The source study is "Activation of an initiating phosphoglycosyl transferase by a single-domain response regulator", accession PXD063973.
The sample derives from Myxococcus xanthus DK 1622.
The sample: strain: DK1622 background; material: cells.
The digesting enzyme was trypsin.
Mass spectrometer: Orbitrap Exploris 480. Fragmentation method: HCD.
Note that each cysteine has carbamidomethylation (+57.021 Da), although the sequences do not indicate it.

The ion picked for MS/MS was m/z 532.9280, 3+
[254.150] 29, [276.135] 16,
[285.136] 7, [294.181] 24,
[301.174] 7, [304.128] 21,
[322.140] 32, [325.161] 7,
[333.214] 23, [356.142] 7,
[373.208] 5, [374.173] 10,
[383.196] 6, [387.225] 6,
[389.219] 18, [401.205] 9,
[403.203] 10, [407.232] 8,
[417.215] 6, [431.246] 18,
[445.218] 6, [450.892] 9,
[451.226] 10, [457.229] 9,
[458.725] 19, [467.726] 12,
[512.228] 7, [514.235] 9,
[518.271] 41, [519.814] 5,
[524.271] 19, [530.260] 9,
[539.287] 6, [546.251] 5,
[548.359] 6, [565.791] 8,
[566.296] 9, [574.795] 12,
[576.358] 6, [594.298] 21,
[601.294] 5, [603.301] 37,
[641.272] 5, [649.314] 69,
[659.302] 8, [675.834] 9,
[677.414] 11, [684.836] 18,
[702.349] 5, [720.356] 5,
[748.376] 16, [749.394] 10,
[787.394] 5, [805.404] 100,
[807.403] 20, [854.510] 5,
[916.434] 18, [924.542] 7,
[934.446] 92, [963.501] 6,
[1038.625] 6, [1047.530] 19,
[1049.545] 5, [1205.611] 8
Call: EVYGTIEGVMSHFK (99%)
Precursor error: -2.0 ppm; Explained intensity: 69%; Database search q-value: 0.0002; Observed mass: 1595.762 Da
Ion assignments: [(285.136, "int HF"), (294.181, "y2"), (304.128, "int YGT-H2O"), (322.140, "int YGT"), (325.161, "y5++"), (356.142, "int MSH"), (374.173, "b3-H2O"), (401.205, "int GTIE"), (403.203, "y7++"), (431.246, "y3"), (458.725, "y8-H2O++"), (467.726, "y8++"), (518.271, "y4"), (524.271, "y9++"), (565.791, "y10-H2O++"), (566.296, "y10-H2O++ isotope"), (574.795, "y10++"), (594.298, "y11-H2O++"), (603.301, "y11++"), (649.314, "y5"), (675.834, "y12-H2O++"), (684.836, "y12++"), (748.376, "y6"), (787.394, "y7-H2O"), (805.404, "y7"), (916.434, "y8-H2O"), (934.446, "y8"), (1047.530, "y9"), (1205.611, "y11")]